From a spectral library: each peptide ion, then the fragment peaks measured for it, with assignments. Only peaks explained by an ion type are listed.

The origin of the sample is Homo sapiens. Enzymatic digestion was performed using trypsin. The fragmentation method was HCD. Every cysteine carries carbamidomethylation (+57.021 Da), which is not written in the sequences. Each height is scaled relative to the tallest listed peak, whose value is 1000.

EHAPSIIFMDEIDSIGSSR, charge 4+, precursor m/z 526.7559
{102.056, 41} a1+; {104.053, 84} immonium M; {110.072, 38} immonium H; {120.081, 477} immonium F; {173.129, 70} int SI-CO; {175.120, 117} y1+
{201.124, 52} int SI; {215.140, 24} int EI-CO; {217.083, 45} int DE-CO; {243.134, 34} int EI; {245.078, 157} int DE; {245.125, 49} y2-NH3+
{247.075, 102} int MD; {249.099, 43} b2-H2O+; {251.122, 104} int FM-CO; {262.152, 49} y2+; {267.109, 117} b2+; {279.117, 35} int FM
{320.137, 53} b3-H2O+; {338.146, 234} b3+; {349.185, 65} y3+; {358.162, 46} int DEI; {376.118, 99} int MDE; {388.196, 52} y4-H2O+
{389.179, 23} y4-NH3+; {394.143, 103} int FMD; {406.205, 1000} y4+; {448.236, 28} b8++; {504.220, 70} b5-H2O+; {519.289, 129} y5+
{522.233, 89} b5+; {523.187, 58} int FMDE; {606.322, 197} y6+; {617.306, 163} b6-H2O+; {635.315, 253} b6+; {703.339, 47} y7-H2O+
{721.348, 225} y7+; {730.387, 21} b7-H2O+; {748.399, 230} b7+; {834.434, 61} y8+; {895.468, 92} b8+; {963.477, 45} y9+
{1078.503, 112} y10+; {1270.573, 21} b11+; {1271.584, 22} b11+ isotope
Match confidence: near certain

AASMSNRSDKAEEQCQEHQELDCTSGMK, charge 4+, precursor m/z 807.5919
{104.053, 159} immonium M; {110.072, 368} immonium H; {115.087, 1000} a2+; {129.102, 417} y1-H2O+; {130.087, 125} y1-NH3+; {143.081, 838} b2+
{147.113, 337} y1+; {212.102, 96} b3-H2O+; {230.114, 297} b3+; {278.153, 70} y2+; {335.173, 223} y3+; {422.207, 82} y4+
{551.258, 174} b11-H2O++; {560.259, 189} b11++; {653.275, 180} y11++; {683.279, 252} y6+; {772.071, 164} y26++++; {772.315, 182} y26++++ isotope
{772.819, 222} y13-H2O++; {772.975, 68} b20+++; {798.309, 189} y7+; {803.329, 84} precursor-NH3++++; {803.584, 190} precursor-NH3++++ isotope; {803.832, 177} precursor-NH3++++ 2nd isotope
{861.841, 65} y14++; {911.390, 239} y8+; {920.377, 88} b9+; {956.394, 148} y24+++; {961.892, 87} b17++; {990.389, 160} y16++
{1000.083, 76} y25+++; {1000.409, 220} y25+++ isotope; {1022.411, 68} y9-H2O+; {1029.103, 444} y26+++; {1040.439, 277} y9+; {1046.403, 163} y17-NH3++
{1151.451, 74} y10-NH3+; {1168.495, 171} y10+; {1305.534, 68} y11+
Match confidence: near certain